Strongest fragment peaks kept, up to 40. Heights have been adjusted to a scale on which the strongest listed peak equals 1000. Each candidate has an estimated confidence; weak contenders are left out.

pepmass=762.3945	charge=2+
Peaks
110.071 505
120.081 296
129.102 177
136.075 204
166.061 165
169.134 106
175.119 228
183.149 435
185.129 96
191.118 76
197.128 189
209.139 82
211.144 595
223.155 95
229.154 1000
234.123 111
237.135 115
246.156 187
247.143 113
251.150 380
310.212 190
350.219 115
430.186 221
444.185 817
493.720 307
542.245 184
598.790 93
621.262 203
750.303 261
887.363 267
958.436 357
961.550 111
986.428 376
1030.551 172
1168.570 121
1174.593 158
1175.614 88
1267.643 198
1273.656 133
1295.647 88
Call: FRSDDEHVPIVPL
Confidence: 99%
Mods: none
Molecular formula: C69H106N18O21
Share of listed intensity explained: 65%
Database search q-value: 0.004
From protein: 12-oxophytodienoate reductase 1 (mig-3, Q7RWB4)
Location: 34-46
Protein's organism: Neurospora crassa
Termini: one end was not made by the enzyme
Fragment matches: y2+ +PL (229.154) | b5+ (621.262) | b6+ +E (750.303) | b7+ +H (887.363) | b7++ (444.185) | b8+ +V (986.428) | b8++ (493.720) | b9++ +P (542.245) | b10++ +I (598.790) | b11+ +V (1295.647) | y2-H2O+ (211.144) | y3-H2O+ (310.212) | a8+ (958.436) | a11+ (1267.643) | int VP-CO (169.134) | int VP (197.128) | int HV-CO (209.139) | int HV (237.135) | immonium H (110.071) | immonium F (120.081)

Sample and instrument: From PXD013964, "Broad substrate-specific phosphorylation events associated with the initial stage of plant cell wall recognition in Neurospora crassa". Sample: Neurospora crassa. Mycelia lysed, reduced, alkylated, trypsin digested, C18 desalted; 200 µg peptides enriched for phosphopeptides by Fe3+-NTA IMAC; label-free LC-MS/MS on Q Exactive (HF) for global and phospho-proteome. Digestion enzyme: trypsin.